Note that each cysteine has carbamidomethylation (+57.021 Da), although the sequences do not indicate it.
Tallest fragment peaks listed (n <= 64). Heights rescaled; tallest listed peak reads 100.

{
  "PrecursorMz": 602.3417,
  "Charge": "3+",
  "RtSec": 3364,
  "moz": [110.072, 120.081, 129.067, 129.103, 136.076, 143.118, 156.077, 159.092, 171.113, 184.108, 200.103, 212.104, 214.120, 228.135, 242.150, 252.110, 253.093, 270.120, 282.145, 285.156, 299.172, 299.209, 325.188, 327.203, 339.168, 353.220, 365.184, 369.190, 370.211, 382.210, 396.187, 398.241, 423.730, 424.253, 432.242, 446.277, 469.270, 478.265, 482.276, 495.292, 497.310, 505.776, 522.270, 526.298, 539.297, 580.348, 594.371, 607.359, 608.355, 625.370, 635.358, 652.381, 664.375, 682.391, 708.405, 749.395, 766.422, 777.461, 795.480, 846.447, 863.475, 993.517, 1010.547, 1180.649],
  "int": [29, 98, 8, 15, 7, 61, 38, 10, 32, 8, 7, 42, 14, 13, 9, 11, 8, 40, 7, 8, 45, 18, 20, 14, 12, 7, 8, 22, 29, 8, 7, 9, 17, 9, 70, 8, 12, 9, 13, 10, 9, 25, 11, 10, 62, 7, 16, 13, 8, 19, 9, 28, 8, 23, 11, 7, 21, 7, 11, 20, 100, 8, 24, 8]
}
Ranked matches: {"GLQAVGVGIFPNLGLVNH": "almost certain"}
Modifications: none; Chemical formula: C83H133N23O22; Calculated mass: 1803.9996 Da; Bond coverage: 15 of 17; Protein match: Histone-lysine N-methyltransferase SMYD1 (SMYD1, Q8NB12); Location: 189-206; Species: Homo sapiens
Peak labels: 156.077 (y1 +H) | 270.120 (y2 +N) | 369.190 (y3 +V) | 482.276 (y4 +L) | 539.297 (y5 +G) | 652.381 (y6 +L) | 766.422 (y7 +N) | 863.475 (y8 +P) | 432.242 (y8²⁺) | 1010.547 (y9 +F) | 505.776 (y9²⁺) | 1180.649 (y11 +GI) | 171.113 (b2 +GL) | 299.172 (b3 +Q) | 370.211 (b4 +A) | 526.298 (b6 +VG) | 625.370 (b7 +V) | 682.391 (b8 +G) | 795.480 (b9 +I) | 252.110 (y2-H2O) | 253.093 (y2-NH3) | 522.270 (y5-NH3) | 635.358 (y6-NH3) | 749.395 (y7-NH3) | 846.447 (y8-NH3) | 423.730 (y8-NH3²⁺) | 993.517 (y9-NH3) | 282.145 (b3-NH3) | 607.359 (b7-H2O) | 664.375 (b8-H2O) | 777.461 (b9-H2O) | 143.118 (a2) | 184.108 (internal PN-CO) | 200.103 (internal QA) | 212.104 (internal PN) | 214.120 (internal VN) | 228.135 (internal NL) | 242.150 (internal LQ) | 285.156 (internal NLG) | 325.188 (internal PNL) | 327.203 (internal LVN) | 382.210 (internal PNLG) | 398.241 (internal NLGL) | 495.292 (internal PNLGL) | 110.072 (Imm-H) | 120.081 (Imm-F)

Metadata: The sample comes from Homo sapiens. Which fragmentation method? HCD.